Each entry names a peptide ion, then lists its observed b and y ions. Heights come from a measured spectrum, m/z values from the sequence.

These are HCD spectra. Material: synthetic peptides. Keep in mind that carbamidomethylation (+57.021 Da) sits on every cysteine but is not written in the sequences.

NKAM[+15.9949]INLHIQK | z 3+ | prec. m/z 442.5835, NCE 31
147.113	100	y1
263.161	32	y4²⁺
275.171	39	y2
314.182	26	b3
319.703	17	y5²⁺
376.724	7	y6²⁺
388.255	46	y3
433.266	17	y7²⁺
461.218	19	b4
469.747	18	b8²⁺
506.784	43	y8²⁺
525.314	73	y4
542.303	41	y9²⁺
606.350	77	y10²⁺
638.398	25	y5
688.345	11	b6
752.441	42	y6
801.429	10	b7
865.525	31	y7
938.488	10	b8

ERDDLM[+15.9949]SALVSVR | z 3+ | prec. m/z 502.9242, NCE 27
175.119	6	y1
230.648	3	y4²⁺
274.187	3	y2
287.190	4	y5²⁺
315.148	2	b5²⁺
361.219	40	y3
388.666	18	b6²⁺
432.182	12	b7²⁺
439.742	3	y8²⁺
460.288	82	y4
467.700	7	b8²⁺
516.205	16	b4
524.242	2	b9²⁺
573.372	100	y5
629.289	47	b5
644.409	17	y6
731.441	40	y7
776.324	12	b6
863.356	11	b7
934.393	21	b8
1047.478	6	b9

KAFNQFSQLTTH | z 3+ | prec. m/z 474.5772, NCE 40
129.066	2	y2²⁺
156.077	100	y1
200.139	4	b2
231.129	1	b4²⁺
257.124	31	y2
347.208	9	b3
358.172	22	y3
471.256	12	y4
589.309	13	b5
599.315	2	y5
686.347	7	y6
736.378	2	b6

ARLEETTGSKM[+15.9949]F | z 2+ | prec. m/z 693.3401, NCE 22
166.086	3	y1
313.122	47	y2
441.217	9	y3
470.272	8	b4
537.283	10	b10²⁺
585.270	10	y5
599.315	14	b5
610.801	45	b11²⁺
686.318	14	y6
700.362	11	b6
787.365	12	y7
801.410	12	b7
858.432	8	b8
916.408	6	y8
945.464	20	b9
1073.559	100	b10